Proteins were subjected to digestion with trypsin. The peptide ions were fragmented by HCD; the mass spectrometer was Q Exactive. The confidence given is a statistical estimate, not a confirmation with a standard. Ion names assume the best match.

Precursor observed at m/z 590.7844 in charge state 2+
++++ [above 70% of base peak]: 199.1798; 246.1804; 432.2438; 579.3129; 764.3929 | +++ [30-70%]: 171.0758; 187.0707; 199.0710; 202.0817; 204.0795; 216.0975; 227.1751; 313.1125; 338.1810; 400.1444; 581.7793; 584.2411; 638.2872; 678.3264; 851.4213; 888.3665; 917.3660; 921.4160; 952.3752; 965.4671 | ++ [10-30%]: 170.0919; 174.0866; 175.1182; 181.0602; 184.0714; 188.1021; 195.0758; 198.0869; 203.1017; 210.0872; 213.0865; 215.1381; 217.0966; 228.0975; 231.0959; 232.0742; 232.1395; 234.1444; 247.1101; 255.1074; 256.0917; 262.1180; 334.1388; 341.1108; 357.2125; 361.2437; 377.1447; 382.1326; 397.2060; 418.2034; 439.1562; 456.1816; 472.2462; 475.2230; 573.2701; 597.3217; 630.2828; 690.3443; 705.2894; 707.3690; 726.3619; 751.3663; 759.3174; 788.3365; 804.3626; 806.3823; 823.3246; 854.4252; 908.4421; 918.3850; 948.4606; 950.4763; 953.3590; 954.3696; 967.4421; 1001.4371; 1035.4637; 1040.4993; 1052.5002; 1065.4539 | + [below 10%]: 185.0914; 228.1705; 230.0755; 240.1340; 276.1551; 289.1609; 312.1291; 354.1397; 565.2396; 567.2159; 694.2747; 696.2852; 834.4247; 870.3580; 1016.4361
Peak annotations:
y4+: 432.2438
y5+: 579.3129
y6+: 707.3690
y7+: 764.3929
y8+: 851.4213
y9+: 908.4421
y10+: 965.4671
y11+: 1052.5002
b2+: 216.0975
y3-H2O+: 357.2125
y6-NH3+: 690.3443
y11-NH3+: 1035.4637
b2-H2O+: 198.0869
b2-NH3+: 199.0710
b3-H2O+: 255.1074
b3-NH3+: 256.0917
b4-H2O+: 312.1291
b4-NH3+: 313.1125
b5-NH3+: 400.1444
b6-H2O+: 456.1816
b7-H2O+: 584.2411
b9-H2O+: 788.3365
a2+: 188.1021
prec-H2O++: 581.7793
int. SGG-H2O: 184.0714
int. SGG: 202.0817
Interpretation: QSGGSGQFGKID (near certain)
PTMs: none
Elemental formula: C49H77N15O19
Explained intensity: 33%
Backbone bonds with an ion: 8 of 11
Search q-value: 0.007
Peptide ends: one end was not made by the enzyme
Residues whose order the peaks leave open: G9-D12